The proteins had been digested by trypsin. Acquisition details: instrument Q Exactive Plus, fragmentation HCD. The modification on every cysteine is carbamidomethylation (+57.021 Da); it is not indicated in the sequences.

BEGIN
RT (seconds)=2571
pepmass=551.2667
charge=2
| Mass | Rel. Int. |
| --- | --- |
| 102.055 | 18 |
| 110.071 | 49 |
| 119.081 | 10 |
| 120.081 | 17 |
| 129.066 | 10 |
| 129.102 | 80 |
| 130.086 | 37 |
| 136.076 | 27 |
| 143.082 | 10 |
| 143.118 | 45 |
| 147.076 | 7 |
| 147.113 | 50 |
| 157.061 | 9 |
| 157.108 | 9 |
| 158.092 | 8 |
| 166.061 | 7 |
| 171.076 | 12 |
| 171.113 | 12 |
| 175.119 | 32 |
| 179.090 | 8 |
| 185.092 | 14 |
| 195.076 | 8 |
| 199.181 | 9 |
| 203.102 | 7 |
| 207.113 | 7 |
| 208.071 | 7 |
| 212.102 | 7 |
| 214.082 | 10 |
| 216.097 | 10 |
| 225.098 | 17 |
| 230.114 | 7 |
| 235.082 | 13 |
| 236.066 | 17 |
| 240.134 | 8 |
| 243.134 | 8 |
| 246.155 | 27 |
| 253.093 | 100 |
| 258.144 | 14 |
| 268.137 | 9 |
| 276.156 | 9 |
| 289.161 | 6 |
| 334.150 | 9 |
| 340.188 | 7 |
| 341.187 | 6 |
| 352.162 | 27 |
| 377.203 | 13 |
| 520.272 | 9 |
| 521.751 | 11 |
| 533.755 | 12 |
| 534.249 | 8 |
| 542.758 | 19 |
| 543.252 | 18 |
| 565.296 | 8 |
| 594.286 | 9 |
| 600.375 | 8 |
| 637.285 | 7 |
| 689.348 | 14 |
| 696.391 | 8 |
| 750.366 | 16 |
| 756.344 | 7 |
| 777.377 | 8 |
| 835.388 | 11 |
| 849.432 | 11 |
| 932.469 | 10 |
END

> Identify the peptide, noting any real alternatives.
DHVLEMTEK - 0.99

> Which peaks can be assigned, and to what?
102.06,imm. E
110.07,imm. H
129.10,y1-H2O
130.09,y1-NH3
147.11,y1
225.10,a2
235.08,b2-H2O
253.09,b2
258.14,y2-H2O
276.16,y2
334.15,b3-H2O
352.16,b3
377.20,y3
542.76,precursor-NH3++
594.29,b5
637.29,y5
750.37,y6
849.43,y7

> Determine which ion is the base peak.
That's b2 at m/z 253.093, in other words the first 2 residues (DH), charge 1+.

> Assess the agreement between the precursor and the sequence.
Since the calculated m/z is 551.2659, the error works out to +1.5 ppm.

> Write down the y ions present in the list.
y1, y2, y3, y5, y6 and y7.